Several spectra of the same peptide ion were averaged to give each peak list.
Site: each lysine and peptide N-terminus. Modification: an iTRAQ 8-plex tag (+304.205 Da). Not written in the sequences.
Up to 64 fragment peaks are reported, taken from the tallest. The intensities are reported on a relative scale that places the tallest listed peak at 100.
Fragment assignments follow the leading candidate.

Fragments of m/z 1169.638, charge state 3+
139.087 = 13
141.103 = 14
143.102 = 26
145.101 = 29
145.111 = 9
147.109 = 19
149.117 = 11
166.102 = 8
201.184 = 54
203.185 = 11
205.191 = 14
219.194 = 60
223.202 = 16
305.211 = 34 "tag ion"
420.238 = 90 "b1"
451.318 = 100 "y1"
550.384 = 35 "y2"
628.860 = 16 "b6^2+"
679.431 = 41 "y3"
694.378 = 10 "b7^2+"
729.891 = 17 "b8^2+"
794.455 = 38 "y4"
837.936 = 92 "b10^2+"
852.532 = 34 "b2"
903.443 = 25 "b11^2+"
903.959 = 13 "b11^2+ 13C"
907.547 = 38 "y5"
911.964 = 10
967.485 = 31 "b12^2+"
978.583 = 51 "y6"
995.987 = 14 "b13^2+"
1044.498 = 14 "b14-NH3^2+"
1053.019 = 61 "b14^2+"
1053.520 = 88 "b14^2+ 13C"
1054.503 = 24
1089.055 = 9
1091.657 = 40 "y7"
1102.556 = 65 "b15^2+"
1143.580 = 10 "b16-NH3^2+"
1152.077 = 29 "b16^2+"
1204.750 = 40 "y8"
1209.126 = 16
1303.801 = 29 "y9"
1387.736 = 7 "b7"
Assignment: DKPSYGMATDMQGNVVLLALDEVK
How sure: 0.99
Modifications: only the fixed ones; Calculated monoisotopic mass: 3505.8929 Da; Explained intensity: 76%; Protein: Periplasmic chaperone PpiD (ppiD, P0ADY1); Position in protein: 553-576; Stretches of unproven order: P3-G6, T9-D10

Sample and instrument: This one is from Escherichia coli. Fragmentation technique: HCD.